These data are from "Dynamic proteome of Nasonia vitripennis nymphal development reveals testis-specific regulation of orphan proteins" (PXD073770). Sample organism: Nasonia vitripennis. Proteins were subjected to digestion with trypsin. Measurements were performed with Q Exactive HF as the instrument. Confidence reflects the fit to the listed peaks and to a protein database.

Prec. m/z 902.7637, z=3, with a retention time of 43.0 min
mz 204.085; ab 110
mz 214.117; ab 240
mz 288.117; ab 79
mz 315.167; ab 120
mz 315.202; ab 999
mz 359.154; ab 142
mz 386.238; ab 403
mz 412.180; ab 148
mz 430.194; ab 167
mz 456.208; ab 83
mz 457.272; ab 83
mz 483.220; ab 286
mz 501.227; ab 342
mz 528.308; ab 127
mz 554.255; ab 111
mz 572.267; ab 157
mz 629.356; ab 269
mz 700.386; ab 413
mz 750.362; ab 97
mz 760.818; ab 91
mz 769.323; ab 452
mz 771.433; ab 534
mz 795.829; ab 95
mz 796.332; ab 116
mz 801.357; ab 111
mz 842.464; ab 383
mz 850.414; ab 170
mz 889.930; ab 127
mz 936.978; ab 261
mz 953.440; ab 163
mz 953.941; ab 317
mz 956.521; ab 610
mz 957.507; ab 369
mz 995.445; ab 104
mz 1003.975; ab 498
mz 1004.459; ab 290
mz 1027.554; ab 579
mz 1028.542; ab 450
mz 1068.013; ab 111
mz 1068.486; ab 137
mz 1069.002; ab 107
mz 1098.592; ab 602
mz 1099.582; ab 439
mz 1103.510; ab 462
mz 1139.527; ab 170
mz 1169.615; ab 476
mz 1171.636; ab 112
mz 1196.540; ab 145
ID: AAATDAAQTGAAGDASNAAAANAAATAAAPAK and a sodium ion in place of a proton (+21.982 Da), position not fixed by the fragments [0.90]
Interpreted peaks:
b3: 214.117
int(ATD): 288.117
b4: 315.167
y3: 315.202
int(AATD): 359.154
y4: 386.238
b5-H2O: 412.180
b5: 430.194
y5: 457.272
b6-H2O: 483.220
b6: 501.227
y6: 528.308
b7-H2O: 554.255
b7: 572.267
y7: 629.356
y8: 700.386
y9: 771.433
b9: 801.357
y10: 842.464
y23(2+): 953.440
y23(2+) iso1: 953.941
y11: 956.521
y24-NH3(2+): 995.445
y24(2+): 1003.975
y12: 1027.554
y25(2+): 1068.013
y13: 1098.592
y26(2+): 1103.510
y14: 1169.615
y28(2+): 1196.540